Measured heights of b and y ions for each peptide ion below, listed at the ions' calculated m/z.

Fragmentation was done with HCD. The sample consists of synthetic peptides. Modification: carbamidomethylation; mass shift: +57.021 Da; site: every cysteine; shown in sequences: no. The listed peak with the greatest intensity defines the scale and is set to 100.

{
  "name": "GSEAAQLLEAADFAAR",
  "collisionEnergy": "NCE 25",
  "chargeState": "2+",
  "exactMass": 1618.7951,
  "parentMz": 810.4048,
  "peakList": {"145.061": [6, "b2+"],"175.119": [8, "y1+"],"246.156": [15, "y2+"],"274.103": [16, "b3+"],"317.193": [16, "y3+"],"345.140": [30, "b4+"],"416.178": [37, "b5+"],"464.262": [23, "y4+"],"544.236": [27, "b6+"],"579.289": [34, "y5+"],"602.820": [7, "y11++"],"638.338": [3, "y12++"],"650.326": [47, "y6+"],"657.320": [49, "b7+"],"673.857": [2, "y13++"],"721.363": [67, "y7+"],"738.378": [2, "y14++"],"770.404": [21, "b8+"],"850.405": [89, "y8+"],"899.447": [11, "b9+"],"963.489": [100, "y9+"],"970.484": [8, "b10+"],"1041.521": [5, "b11+"],"1076.573": [56, "y10+"],"1156.548": [1, "b12+"],"1204.632": [33, "y11+"],"1275.669": [16, "y12+"],"1303.616": [1, "b13+"],"1346.706": [3, "y13+"],"1374.654": [1, "b14+"]}
}

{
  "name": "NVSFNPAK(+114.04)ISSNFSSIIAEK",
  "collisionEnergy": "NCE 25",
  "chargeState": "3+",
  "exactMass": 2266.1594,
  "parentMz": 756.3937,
  "peakList": {"147.113": [3, "y1+"],"214.119": [47, "b2+"],"276.155": [3, "y2+"],"301.151": [9, "b3+"],"347.193": [11, "y3+"],"460.277": [6, "y4+"],"486.749": [5, "b8++"],"562.262": [9, "b5+"],"586.807": [3, "b10++"],"648.346": [3, "y12++"],"660.393": [4, "y6+"],"730.352": [2, "b7+"],"747.425": [23, "y7+"],"769.415": [5, "y13++"],"804.933": [3, "y14++"],"853.460": [58, "y15++"],"894.493": [11, "y8+"],"910.481": [20, "y16++"],"972.490": [8, "b8+"],"984.015": [18, "y17++"],"1008.536": [11, "y9+"],"1027.531": [100, "y18++"],"1095.568": [16, "y10+"],"1182.600": [25, "y11+"],"1295.684": [10, "y12+"]}
}

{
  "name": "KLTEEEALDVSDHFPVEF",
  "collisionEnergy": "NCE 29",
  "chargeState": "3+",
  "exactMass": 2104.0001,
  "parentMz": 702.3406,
  "peakList": {"166.086": [100, "y1+"],"242.186": [6, "b2+"],"295.129": [12, "y2+"],"343.234": [1, "b3+"],"394.197": [1, "y3+"],"401.203": [2, "b7++"],"457.745": [1, "b8++"],"472.277": [3, "b4+"],"491.250": [4, "y4+"],"515.259": [2, "b9++"],"601.319": [5, "b5+"],"665.822": [1, "b12++"],"730.362": [7, "b6+"],"734.352": [36, "b13++"],"775.377": [7, "y6+"],"801.399": [16, "b7+"],"807.886": [76, "b14++"],"856.412": [19, "b15++"],"890.404": [4, "y7+"],"905.947": [73, "b16++"],"914.483": [7, "b8+"],"970.468": [61, "b17++"],"977.436": [4, "y8+"],"1029.510": [15, "b9+"],"1076.505": [2, "y9+"],"1128.578": [4, "b10+"],"1191.532": [2, "y10+"],"1330.637": [4, "b12+"]}
}

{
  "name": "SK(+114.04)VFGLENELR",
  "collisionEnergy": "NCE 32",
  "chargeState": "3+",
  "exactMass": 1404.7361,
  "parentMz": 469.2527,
  "peakList": {"175.119": [57, "y1+"],"288.203": [42, "y2+"],"330.177": [13, "b2+"],"417.246": [31, "y3+"],"429.246": [17, "b3+"],"531.289": [100, "y4+"],"576.314": [10, "b4+"],"616.320": [4, "b10++"],"633.336": [56, "b5+"],"660.331": [85, "y5+"],"746.420": [25, "b6+"],"773.415": [6, "y6+"],"830.437": [23, "y7+"]}
}

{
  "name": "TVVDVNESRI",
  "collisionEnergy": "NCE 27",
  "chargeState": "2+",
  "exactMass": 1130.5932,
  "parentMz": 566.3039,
  "peakList": {"201.123": [61, "b2+"],"300.192": [6, "b3+"],"359.198": [2, "y6++"],"375.235": [6, "y3+"],"415.219": [8, "b4+"],"466.246": [8, "y8++"],"504.278": [6, "y4+"],"514.287": [1, "b5+"],"618.321": [27, "y5+"],"717.389": [23, "y6+"],"832.416": [54, "y7+"],"931.484": [100, "y8+"],"1030.553": [1, "y9+"]}
}

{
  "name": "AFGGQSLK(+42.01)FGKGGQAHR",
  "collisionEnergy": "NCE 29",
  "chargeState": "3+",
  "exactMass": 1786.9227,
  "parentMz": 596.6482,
  "peakList": {"175.119": [4, "y1+"],"219.113": [11, "b2+"],"405.720": [2, "y8++"],"479.254": [4, "y9++"],"518.267": [2, "b10++"],"564.307": [8, "y10++"],"620.849": [6, "y11++"],"625.316": [6, "y6+"],"664.365": [21, "y12++"],"728.394": [5, "y13++"],"753.411": [2, "y7+"],"756.905": [17, "y14++"],"785.416": [100, "y15++"],"810.433": [6, "y8+"],"858.950": [3, "y16++"],"957.501": [7, "y9+"],"1127.607": [3, "y10+"]}
}

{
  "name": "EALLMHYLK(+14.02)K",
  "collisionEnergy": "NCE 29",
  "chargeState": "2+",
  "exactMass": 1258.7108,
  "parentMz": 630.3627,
  "peakList": {"147.113": [10, "y1+"],"201.087": [50, "b2+"],"289.223": [19, "y2+"],"314.171": [59, "b3+"],"351.719": [5, "y5++"],"402.307": [13, "y3+"],"417.239": [13, "y6++"],"427.255": [21, "b4+"],"473.781": [31, "y7++"],"530.323": [74, "y8++"],"557.310": [25, "b9++"],"558.296": [5, "b5+"],"565.371": [32, "y4+"],"565.841": [37, "y9++"],"695.354": [11, "b6+"],"702.430": [78, "y5+"],"833.470": [100, "y6+"],"858.418": [12, "b7+"],"946.554": [65, "y7+"],"971.502": [21, "b8+"],"1059.638": [20, "y8+"],"1113.613": [9, "b9+"]}
}

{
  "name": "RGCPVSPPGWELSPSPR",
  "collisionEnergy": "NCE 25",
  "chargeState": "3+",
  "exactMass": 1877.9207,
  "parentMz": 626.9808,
  "peakList": {"175.119": [2, "y1+"],"228.632": [9, "y4++"],"272.148": [5, "y5++"],"272.172": [2, "y2+"],"285.644": [2, "b5++"],"329.160": [7, "b6++"],"359.204": [2, "y3+"],"374.160": [7, "b3+"],"377.687": [3, "b7++"],"426.213": [2, "b8++"],"454.724": [2, "b9++"],"456.257": [53, "y4+"],"486.251": [2, "y8++"],"543.289": [55, "y5+"],"547.764": [18, "b10++"],"563.288": [4, "y10++"],"570.282": [30, "b5+"],"611.814": [100, "y11++"],"655.330": [8, "y12++"],"656.373": [44, "y6+"],"657.314": [83, "b6+"],"668.827": [17, "b12++"],"712.343": [12, "b13++"],"754.366": [1, "b7+"],"785.415": [23, "y7+"],"908.441": [19, "b9+"],"971.495": [3, "y8+"],"1028.516": [6, "y9+"],"1094.520": [10, "b10+"],"1125.569": [12, "y10+"],"1222.621": [3, "y11+"],"1223.563": [9, "b11+"],"1309.654": [2, "y12+"],"1336.647": [1, "b12+"]}
}

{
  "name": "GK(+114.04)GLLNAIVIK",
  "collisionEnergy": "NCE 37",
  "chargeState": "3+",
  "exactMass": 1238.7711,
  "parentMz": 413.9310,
  "peakList": {"147.113": [98, "y1+"],"236.678": [1, "y4++"],"260.197": [100, "y2+"],"300.167": [38, "b2+"],"357.188": [29, "b3+"],"359.265": [81, "y3+"],"470.272": [30, "b4+"],"472.349": [35, "y4+"],"543.386": [34, "y5+"],"583.356": [17, "b5+"],"657.429": [31, "y6+"],"697.399": [5, "b6+"],"768.436": [7, "b7+"],"770.513": [9, "y7+"]}
}